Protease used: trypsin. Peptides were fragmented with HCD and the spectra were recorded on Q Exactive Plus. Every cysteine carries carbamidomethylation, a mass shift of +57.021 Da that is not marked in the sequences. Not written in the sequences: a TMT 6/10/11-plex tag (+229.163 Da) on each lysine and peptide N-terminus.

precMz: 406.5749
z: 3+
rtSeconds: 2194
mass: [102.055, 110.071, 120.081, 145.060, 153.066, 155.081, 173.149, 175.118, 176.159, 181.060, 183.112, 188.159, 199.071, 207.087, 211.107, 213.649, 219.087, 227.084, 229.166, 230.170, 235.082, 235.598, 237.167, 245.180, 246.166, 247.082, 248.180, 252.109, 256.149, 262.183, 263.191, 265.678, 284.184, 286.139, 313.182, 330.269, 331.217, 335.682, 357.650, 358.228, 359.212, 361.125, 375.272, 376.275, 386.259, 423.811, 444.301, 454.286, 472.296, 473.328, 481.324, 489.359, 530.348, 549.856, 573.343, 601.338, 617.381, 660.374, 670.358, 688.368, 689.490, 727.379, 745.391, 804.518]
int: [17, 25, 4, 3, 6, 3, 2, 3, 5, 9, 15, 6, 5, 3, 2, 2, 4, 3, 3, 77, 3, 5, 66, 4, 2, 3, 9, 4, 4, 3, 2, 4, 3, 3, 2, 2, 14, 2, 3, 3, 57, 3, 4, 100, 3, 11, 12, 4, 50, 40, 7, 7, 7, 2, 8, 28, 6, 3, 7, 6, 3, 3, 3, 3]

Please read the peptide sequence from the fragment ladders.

Given a precursor m/z of 406.5749 and a charge of 3+, the neutral mass equals 1216.703 Da.

The y ladder begins at 19.018 (water plus a proton) and is read from the C-terminus:
y1 376.275: +357.257 = K(+229.16)
y2 473.328: +97.053 = P
y3 530.348: +57.020 = G
y4 617.381: +87.033 = S
MH+ exceeds the last y ion by 600.33, corresponding to a stretch of undetermined residues

b ions read from the N-terminal end; the starting point is a proton (1.007):
b1 359.212: +358.205 = E with the terminal +229.16
b2 472.296: +113.084 = L/I
b3 601.338: +129.042 = E
b4 688.368: +87.030 = S
b5 745.391: +57.023 = G
Difference between MH+ less water and the last b ion: 454.31 = possibly K(+229.16) + P (order not shown)

The matching sequence is ELESGPK, which has a calculated mass of 1216.707 Da. The steps do not tell L from I, so the letters chosen there are not shown by the ladders.

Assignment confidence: 0.99
Fragment matches: 102.055: imm(E), 145.060: SG internal, 155.081: GP internal, 230.170: cleaved tag, 237.167: y2(2+), 265.678: y3(2+), 331.217: a1, 359.212: b1, 376.275: y1, 444.301: a2, 454.286: b2-H2O, 472.296: b2, 473.328: y2, 530.348: y3, 573.343: a3, 601.338: b3, 617.381: y4, 660.374: a4, 670.358: b4-H2O, 688.368: b4, 727.379: b5-H2O, 745.391: b5